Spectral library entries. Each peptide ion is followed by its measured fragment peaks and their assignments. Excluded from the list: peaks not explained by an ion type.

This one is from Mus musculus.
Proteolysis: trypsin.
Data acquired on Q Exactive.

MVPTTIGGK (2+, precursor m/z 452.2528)
104.053 / 22 (immonium M)
129.103 / 14 (y_1-H2O)
130.087 / 2 (y_1-NH3)
143.118 / 3 (IG-CO internal)
147.113 / 5 (y_1)
171.112 / 7 (IG internal)
187.144 / 3 (TI-CO internal)
197.128 / 1 (VP internal)
199.108 / 6 (PT internal)
203.121 / 100 (a_2)
215.139 / 4 (TI internal)
231.116 / 18 (b_2)
261.155 / 11 (y_3)
282.145 / 5 (PTT-H2O internal)
300.156 / 6 (PTT internal)
328.192 / 1 (y_7-H2O²⁺)
337.197 / 85 (y_7²⁺)
374.243 / 6 (y_4)
413.238 / 3 (PTTI internal)
475.287 / 15 (y_5)
558.325 / 3 (y_6-H2O)
576.335 / 17 (y_6)
625.340 / 4 (b_6-H2O)
655.374 / 4 (y_7-H2O)
673.387 / 76 (y_7)
772.453 / 2 (y_8)
Posterior probability: 99%

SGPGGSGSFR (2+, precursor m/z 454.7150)
117.066 / 6 (a_2)
127.087 / 18 (GP-CO internal)
145.061 / 7 (b_2)
155.081 / 19 (GP internal)
175.119 / 8 (y_1)
212.103 / 4 (GPG internal)
299.135 / 4 (b_4)
373.682 / 4 (y_8-H2O²⁺)
382.688 / 100 (y_8²⁺)
402.194 / 3 (y_9-H2O²⁺)
411.198 / 10 (y_9²⁺)
445.709 / 5 (prec-H2O²⁺)
466.240 / 7 (y_4)
553.274 / 9 (y_5)
610.294 / 19 (y_6)
649.299 / 3 (y_7-H2O)
667.316 / 52 (y_7)
764.368 / 9 (y_8)
Posterior probability: 99%

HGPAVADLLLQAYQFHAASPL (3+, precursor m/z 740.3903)
157.097 / 4 (SP-CO internal)
171.113 / 6 (AV internal)
185.092 / 6 (SP internal)
187.071 / 6 (AD internal)
195.087 / 5 (b_2)
199.179 / 6 (LL-CO internal)
227.176 / 4 (LL internal)
229.155 / 100 (y_2)
242.149 / 13 (LQ internal)
316.186 / 7 (y_3)
381.200 / 17 (b_8²⁺)
427.209 / 4 (y_8-NH3²⁺)
437.743 / 15 (b_9²⁺)
462.244 / 8 (b_5)
533.282 / 5 (b_6)
593.831 / 8 (b_12²⁺)
648.308 / 41 (b_7)
761.396 / 57 (b_8)
874.477 / 78 (b_9)
881.455 / 6 (b_16²⁺)
987.557 / 26 (b_10)
996.007 / 7 (b_19²⁺)
1033.520 / 15 (y_9)
1104.550 / 16 (y_10)
1115.630 / 6 (b_11)
1186.660 / 7 (b_12)
1215.580 / 5 (y_11-NH3)
1232.600 / 14 (y_11)
Posterior probability: 99%

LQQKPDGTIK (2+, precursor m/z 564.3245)
101.071 / 20 (immonium Q)
129.103 / 45 (y_1-H2O)
130.086 / 22 (y_1-NH3)
147.113 / 48 (y_1)
214.156 / 12 (a_2)
225.124 / 24 (b_2-NH3)
242.150 / 80 (b_2)
257.161 / 14 (QK internal)
260.197 / 16 (y_2)
370.209 / 16 (b_3)
400.255 / 5 (y_4-H2O)
418.267 / 25 (y_4)
435.243 / 15 (y_8-NH3²⁺)
443.753 / 10 (y_8²⁺)
499.270 / 48 (y_9-NH3²⁺)
507.783 / 16 (y_9²⁺)
555.811 / 19 (prec-NH3²⁺)
630.345 / 100 (y_6)
710.386 / 10 (b_6)
758.439 / 42 (y_7)
869.468 / 32 (y_8-NH3)
886.501 / 54 (y_8)
981.539 / 12 (b_9)
Posterior probability: 99%

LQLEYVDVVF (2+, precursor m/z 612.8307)
101.071 / 5 (immonium Q)
102.055 / 4 (immonium E)
120.081 / 80 (immonium F)
136.076 / 13 (immonium Y)
166.086 / 100 (y_1)
187.108 / 6 (VD-CO internal)
215.103 / 24 (VD internal)
225.124 / 3 (b_2-NH3)
242.150 / 35 (b_2)
265.154 / 35 (y_2)
314.171 / 12 (VDV internal)
355.233 / 10 (b_3)
371.192 / 6 (QLE internal)
378.165 / 6 (YVD internal)
406.194 / 6 (LEY internal)
484.278 / 22 (b_4)
507.209 / 6 (EYVD internal)
647.342 / 22 (b_5)
746.403 / 11 (b_6)
844.414 / 4 (b_7-NH3)
861.435 / 39 (b_7)
960.504 / 5 (b_8)
Posterior probability: 99%

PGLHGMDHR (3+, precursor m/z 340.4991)
104.053 / 14 (immonium M)
110.072 / 93 (immonium H)
112.087 / 3 (immonium R-NH3)
127.087 / 5 (a_2)
155.081 / 5 (b_2)
158.093 / 4 (y_1-NH3)
175.119 / 42 (y_1)
203.116 / 34 (b_4²⁺)
231.627 / 12 (b_5²⁺)
251.150 / 3 (LH internal)
294.165 / 3 (y_2-H2O)
308.172 / 15 (GLH internal)
312.178 / 100 (y_2)
354.662 / 5 (b_7²⁺)
376.668 / 41 (y_6²⁺)
427.203 / 11 (y_3)
441.154 / 14 (HGMD internal)
461.717 / 21 (y_8²⁺)
615.266 / 45 (y_5)
Posterior probability: 99%